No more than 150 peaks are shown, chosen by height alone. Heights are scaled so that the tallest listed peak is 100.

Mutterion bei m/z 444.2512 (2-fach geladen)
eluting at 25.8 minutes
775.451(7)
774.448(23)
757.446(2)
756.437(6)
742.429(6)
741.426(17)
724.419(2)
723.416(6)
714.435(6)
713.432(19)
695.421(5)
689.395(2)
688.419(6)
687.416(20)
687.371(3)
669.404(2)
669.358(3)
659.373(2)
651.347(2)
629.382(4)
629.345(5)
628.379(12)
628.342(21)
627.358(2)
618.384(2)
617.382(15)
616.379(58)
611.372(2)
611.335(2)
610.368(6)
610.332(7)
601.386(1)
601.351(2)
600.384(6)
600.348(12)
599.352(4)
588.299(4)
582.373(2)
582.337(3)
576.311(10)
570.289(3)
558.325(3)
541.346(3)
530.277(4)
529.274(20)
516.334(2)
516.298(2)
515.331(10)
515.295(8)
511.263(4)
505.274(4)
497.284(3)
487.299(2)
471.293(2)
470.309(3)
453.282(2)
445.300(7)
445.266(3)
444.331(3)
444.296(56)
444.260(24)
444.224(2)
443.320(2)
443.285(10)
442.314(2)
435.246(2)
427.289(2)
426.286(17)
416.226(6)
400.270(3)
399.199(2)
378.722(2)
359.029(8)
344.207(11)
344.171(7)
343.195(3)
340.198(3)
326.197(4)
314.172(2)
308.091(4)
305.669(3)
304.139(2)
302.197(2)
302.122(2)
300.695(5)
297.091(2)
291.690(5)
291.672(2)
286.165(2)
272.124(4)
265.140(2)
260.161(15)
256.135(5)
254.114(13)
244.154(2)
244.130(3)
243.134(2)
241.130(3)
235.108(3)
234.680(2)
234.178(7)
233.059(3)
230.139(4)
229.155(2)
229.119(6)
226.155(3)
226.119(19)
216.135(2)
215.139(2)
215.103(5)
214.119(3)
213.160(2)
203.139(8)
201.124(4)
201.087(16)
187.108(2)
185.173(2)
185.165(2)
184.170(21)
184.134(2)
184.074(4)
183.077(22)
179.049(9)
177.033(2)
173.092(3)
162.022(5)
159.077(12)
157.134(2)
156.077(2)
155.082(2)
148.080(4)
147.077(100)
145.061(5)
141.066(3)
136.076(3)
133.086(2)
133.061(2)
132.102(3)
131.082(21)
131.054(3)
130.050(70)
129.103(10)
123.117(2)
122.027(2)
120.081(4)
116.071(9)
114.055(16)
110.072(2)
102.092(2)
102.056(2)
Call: [Acetyl]-ASATRVIQ (prob. 99%)
Modified residues: acetylation on the N-terminus
Molecular formula: C37H66N12O13
Precursor error: +0.7 ppm
Share of listed intensity explained: 57%
Bond coverage: 7 of 7
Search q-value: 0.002
Protein match: NADH dehydrogenase [ubiquinone] 1 alpha subcomplex subunit 7 (Ndufa7, Q9Z1P6)
Protein positions: 2-9
Taxon: Mus musculus
Identified fragments: y1 +Q (147.077), y2 +I (260.161), y4 +RV (515.331), y5 +T (616.379), y6 +A (687.416), y7 +S (774.448), b1 +[Acetyl]-A (114.055), b2 +S (201.087), b3 +A (272.124), b5 +TR (529.274), b5²⁺ (265.140), b6 +V (628.342), b7 +I (741.426), y1-NH3 (130.050), y2-NH3 (243.134), y5-NH3 (599.352), y6-H2O (669.404), y7-H2O (756.437), y7-H2O²⁺ (378.722), b2-H2O (183.077), b3-H2O (254.114), b5-H2O (511.263), b5-H2O²⁺ (256.135), b6-H2O (610.332), b6-H2O²⁺ (305.669), b7-H2O (723.416), a2 (173.092), a3 (244.130), a6 (600.348), a7 (713.432), prec-H2O²⁺ (435.246), internal SA-CO (131.082), internal SA-H2O (141.066), internal SA (159.077), internal VI-CO (185.165), internal VI (213.160), internal SATR (416.226), internal TRVI (470.309), y1-NH3 isotope (131.054), y1 isotope (148.080), y4 isotope (516.334), b5 isotope (530.277), a6 isotope (601.351), b6-H2O isotope (611.335), y5 isotope (617.382), y5 2nd isotope (618.384), b6 isotope (629.345), y6 isotope (688.419), a7 isotope (714.435), b7-H2O isotope (724.419), b7 isotope (742.429), y7-H2O isotope (757.446), y7 isotope (775.451)

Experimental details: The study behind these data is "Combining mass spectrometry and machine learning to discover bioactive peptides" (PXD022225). The origin of the sample is Mus musculus. The sample: material: liver; strain: C57BL/KS; genotype: Lepr db/+; health: lean control; time: age 15 weeks. Proteolytic digestion was not part of the sample preparation. Fragmented by HCD.